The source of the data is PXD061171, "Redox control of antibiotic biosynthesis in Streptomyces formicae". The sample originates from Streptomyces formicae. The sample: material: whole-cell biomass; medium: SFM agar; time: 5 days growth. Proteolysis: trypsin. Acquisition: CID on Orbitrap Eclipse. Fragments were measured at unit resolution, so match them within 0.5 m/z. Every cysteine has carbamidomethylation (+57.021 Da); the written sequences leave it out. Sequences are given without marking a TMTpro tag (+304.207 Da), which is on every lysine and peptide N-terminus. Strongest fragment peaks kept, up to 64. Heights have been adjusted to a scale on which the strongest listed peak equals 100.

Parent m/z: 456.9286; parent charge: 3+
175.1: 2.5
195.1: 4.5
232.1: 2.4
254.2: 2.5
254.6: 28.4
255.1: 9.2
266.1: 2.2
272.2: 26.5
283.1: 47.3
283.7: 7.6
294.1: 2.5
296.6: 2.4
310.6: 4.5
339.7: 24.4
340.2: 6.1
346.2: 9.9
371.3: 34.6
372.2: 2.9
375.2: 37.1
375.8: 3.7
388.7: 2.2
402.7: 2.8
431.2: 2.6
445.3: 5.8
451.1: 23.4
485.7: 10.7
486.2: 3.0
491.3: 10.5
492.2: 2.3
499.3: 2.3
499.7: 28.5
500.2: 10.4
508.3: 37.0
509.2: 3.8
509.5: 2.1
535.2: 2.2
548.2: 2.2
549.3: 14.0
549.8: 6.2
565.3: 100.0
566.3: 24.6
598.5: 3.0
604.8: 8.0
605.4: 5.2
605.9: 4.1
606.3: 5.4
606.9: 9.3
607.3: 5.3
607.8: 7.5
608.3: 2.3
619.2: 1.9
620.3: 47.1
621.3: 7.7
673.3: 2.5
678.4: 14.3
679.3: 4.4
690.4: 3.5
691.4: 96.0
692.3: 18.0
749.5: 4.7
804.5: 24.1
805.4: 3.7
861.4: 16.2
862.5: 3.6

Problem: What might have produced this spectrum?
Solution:
* WEAIGHVPR | near certain

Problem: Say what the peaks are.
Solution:
y_5+ 565.3
b_3+ 691.4
y_5++ 283.1
b_2+ 620.3
y_7++ 375.2
y_4+ 508.3
y_3+ 371.3
b_6++ 499.7
y_4++ 254.6
y_2+ 272.2
y_5+ M+1 566.3
y_6++ 339.7
b_4+ 804.5
p-H2O+++ 451.1
b_3+ M+1 692.3
b_5+ 861.4
y_6+ 678.4
b_7++ 549.3
b_1+ 491.3
b_3++ 346.2
b_2+ M+1 621.3
y_7+ 749.5
y_6+ M+1 679.3
y_4+ M+1 509.2
b_4+ M+1 805.4
b_5+ M+1 862.5
y_3+ M+1 372.2
y_1+ 175.1
b_3-H2O+ 673.3
b_1+ M+1 492.2

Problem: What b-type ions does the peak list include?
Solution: b1, b2, b3, b4, b5, b6 and b7.